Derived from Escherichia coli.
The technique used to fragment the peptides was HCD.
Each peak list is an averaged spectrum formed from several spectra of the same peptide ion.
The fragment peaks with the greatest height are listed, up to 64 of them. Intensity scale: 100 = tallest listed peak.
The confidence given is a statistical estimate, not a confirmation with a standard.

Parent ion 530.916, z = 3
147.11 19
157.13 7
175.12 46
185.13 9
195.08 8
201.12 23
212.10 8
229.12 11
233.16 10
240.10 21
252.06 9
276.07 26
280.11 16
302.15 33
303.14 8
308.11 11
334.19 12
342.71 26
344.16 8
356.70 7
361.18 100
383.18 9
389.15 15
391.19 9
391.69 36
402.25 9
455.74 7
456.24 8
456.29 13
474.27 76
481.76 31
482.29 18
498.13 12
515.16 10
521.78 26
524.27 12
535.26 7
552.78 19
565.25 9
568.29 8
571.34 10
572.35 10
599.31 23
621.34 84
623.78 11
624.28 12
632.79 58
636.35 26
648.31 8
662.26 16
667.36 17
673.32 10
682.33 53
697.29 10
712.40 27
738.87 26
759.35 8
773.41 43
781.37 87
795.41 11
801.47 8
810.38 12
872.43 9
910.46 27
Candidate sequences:
  KKDS(ph)TGIC(cam)FIGER, 65%
  KKDST(ph)GIC(cam)FIGER, 30%
The site of the modification is ambiguous.
Source protein: tRNA-specific 2-thiouridylase MnmA (mnmA, P25745)
Position in protein: 192-204
Ions assigned for the leading candidate: {"y1": 175.12, "y3": 361.18, "y4": 474.27, "y5": 621.34, "y6": 781.37, "y6^2": 391.19, "b6": 697.29, "b7": 810.38, "y3-17": 344.16, "b6-98": 599.31, "b7-98": 712.40, "b7-98^2": 356.70, "b8-98": 872.43}